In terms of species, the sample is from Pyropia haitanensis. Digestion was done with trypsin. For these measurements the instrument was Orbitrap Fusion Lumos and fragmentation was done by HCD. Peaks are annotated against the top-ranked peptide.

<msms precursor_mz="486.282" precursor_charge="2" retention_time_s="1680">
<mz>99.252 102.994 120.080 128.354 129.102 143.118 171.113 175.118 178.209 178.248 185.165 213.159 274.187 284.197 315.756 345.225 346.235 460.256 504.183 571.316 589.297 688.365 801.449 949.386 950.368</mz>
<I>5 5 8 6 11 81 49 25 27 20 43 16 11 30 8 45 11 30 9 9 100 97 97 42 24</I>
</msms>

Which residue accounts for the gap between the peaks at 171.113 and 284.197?
Observed difference: 113.084. Matching residue: leucine or isoleucine (L/I). Residue mass: 113.084.

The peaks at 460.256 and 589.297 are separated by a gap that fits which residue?
Observed 129.041, residue mass 129.043, matched to glutamate (E).

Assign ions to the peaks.
y1 +R (175.12), y3 +IG (345.23), y4 +D (460.26), y5 +E (589.30), y6 +V (688.37), y7 +L (801.45), b2 +AV (171.11), b3 +L (284.20), a2 (143.12), int. VL-CO (185.17), int. VL (213.16)

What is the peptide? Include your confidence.
AVLVEDIGR
How sure: near certain

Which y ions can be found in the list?
y1, y3, y4, y5, y6 and y7.

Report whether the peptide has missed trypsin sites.
Zero missed sites.